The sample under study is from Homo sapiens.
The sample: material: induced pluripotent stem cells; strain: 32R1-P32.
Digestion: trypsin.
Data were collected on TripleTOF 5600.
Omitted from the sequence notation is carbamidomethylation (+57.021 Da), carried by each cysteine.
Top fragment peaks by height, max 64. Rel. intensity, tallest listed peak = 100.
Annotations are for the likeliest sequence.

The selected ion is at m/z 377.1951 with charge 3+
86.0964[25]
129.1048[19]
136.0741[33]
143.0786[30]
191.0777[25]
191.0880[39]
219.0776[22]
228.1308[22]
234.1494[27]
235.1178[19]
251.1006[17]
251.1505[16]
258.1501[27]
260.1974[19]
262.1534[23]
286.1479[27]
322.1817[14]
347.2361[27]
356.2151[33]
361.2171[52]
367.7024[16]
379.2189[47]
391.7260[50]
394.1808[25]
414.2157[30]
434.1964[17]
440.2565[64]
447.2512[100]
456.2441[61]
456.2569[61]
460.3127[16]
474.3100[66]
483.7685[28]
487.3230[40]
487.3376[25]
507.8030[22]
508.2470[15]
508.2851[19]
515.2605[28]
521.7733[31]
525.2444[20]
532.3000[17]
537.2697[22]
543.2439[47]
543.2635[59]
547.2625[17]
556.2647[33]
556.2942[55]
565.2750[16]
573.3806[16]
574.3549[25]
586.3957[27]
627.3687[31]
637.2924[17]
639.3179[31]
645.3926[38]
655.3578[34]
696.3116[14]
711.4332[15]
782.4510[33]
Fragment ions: {"234.1494": "y_2 +SK", "460.3127": "y_4 +IL", "574.3549": "y_5 +N", "356.2151": "y_6^2 +H", "782.4510": "y_7 +A", "391.7260": "y_7^2", "456.2569": "y_8^2 +E", "521.7733": "y_9^2 +M", "219.0776": "b_2 +SM", "447.2512": "y_8-H2O^2", "191.0880": "a_2", "86.0964": "Imm-L/I"}
Top hit: SMEAHNILSK - 99%
Precursor error: +3.3 ppm
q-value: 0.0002
Organism: Homo sapiens
Observed mass: 1128.563 Da